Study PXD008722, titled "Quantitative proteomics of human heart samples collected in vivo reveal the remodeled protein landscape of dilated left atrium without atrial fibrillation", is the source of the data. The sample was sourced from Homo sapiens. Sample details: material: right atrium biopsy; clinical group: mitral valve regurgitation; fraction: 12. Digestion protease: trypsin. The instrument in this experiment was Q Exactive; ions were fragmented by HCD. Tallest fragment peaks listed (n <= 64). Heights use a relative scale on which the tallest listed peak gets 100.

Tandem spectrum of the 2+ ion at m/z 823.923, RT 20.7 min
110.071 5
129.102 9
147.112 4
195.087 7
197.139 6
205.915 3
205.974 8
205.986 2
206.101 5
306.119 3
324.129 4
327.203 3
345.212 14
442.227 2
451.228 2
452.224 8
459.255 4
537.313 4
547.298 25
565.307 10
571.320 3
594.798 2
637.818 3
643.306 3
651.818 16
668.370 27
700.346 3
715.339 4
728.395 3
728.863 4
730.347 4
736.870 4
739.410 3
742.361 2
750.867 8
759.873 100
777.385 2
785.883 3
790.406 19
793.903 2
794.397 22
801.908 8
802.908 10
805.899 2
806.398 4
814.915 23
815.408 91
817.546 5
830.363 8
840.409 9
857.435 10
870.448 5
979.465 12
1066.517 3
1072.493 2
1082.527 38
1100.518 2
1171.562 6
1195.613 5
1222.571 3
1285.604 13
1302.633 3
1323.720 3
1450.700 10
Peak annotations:
147.112	y1
571.320	y5
668.370	y6
739.410	y7
870.448	y8
1082.527	y10
1195.613	y11
195.087	b2
324.129	b3
452.224	b4
565.307	b5
777.385	b7
979.465	b9
750.867	b14++
129.102	y1-H2O
306.119	b3-H2O
547.298	b5-H2O
537.313	a5
814.915	p-H2O++
815.408	p-NH3++
451.228	internal PPQQ
110.071	immonium H
Plausible peptides:
#1 HGEKIPDMAPPQQAK	0.99
Elemental formula: C71H115N21O22S
Calculated mass: 1645.8246 Da
Matched intensity: 47%
Protein match: Myomesin-2 (MYOM2, P54296)
Taxon: Homo sapiens
Observed mass: 1645.831 Da